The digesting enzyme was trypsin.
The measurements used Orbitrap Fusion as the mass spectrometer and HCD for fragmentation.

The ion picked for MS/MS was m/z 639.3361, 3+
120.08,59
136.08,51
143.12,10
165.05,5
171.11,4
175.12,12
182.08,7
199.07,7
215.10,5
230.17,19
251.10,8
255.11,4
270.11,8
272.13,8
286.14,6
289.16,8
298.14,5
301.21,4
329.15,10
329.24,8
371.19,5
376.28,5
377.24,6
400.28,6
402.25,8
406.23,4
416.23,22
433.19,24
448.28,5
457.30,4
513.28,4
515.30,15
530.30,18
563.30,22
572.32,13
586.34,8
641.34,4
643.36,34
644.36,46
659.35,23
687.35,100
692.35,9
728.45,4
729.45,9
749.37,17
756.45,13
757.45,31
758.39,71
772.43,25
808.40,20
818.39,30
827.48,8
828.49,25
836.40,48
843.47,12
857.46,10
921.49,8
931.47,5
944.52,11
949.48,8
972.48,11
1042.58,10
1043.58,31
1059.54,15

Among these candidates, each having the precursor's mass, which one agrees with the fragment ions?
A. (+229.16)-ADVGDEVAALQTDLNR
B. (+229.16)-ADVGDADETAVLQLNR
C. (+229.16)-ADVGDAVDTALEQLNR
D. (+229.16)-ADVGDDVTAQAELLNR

Option: C; peptide: (+229.16)-ADVGDAVDTALEQLNR.

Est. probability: 99%
What each peak is: b5 = 687.35, b6 = 758.39, y6 = 772.43, y5 = 659.35, b2 = 416.23, y15++ = 808.40, intact tag = 230.17, y4 = 530.30, y9 = 1059.54, b3 = 515.30, b4 = 572.32, y1 = 175.12, y7 = 843.47, b8 = 972.48, y8 = 944.52, internal AV-CO = 143.12, b7 = 857.46, y13-H2O++ = 692.35, y2-NH3 = 272.13, y3 = 402.25, y2 = 289.16, internal DAV = 286.14, internal LEQ = 371.19, internal DV = 215.10, y4-NH3 = 513.28, y5-H2O = 641.34, internal AV = 171.11, b1 = 301.21